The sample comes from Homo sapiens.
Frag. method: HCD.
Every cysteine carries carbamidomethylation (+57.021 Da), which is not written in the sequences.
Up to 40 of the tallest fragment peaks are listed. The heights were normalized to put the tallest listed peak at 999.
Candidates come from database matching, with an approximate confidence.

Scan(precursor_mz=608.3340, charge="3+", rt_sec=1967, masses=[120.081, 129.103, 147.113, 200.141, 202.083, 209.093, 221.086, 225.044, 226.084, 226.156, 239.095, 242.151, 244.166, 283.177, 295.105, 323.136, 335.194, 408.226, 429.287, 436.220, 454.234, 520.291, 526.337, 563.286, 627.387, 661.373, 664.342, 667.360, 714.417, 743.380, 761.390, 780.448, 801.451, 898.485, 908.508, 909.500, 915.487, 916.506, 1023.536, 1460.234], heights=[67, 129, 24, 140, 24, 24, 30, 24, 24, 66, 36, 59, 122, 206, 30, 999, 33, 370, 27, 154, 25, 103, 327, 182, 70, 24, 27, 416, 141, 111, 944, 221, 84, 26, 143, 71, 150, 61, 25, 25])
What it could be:
1) RLSYFLQNSSTPGKPK: firm
Formula: C82H131N23O24 | Theoretical neutral mass: 1821.9737 Da | Precursor mass error: +3.5 ppm | Matched intensity: 40% | Cleavages seen: 11 of 15 | Source protein: Regulator of G-protein signaling 2 (RGS2, P41220) | Measured neutral mass: 1821.980 Da | Order taken from the database: R1-Y4, G13-K14
Marked peaks: 120.081 = immonium F; 129.103 = y1-18; 147.113 = y1; 226.156 = y2-18; 244.166 = y2; 283.177 = internal-PGK; 429.287 = y4; 520.291 = b4; 526.337 = y5; 627.387 = y6; 667.360 = b5; 714.417 = y7; 780.448 = b6; 801.451 = y8; 908.508 = b7; 915.487 = y9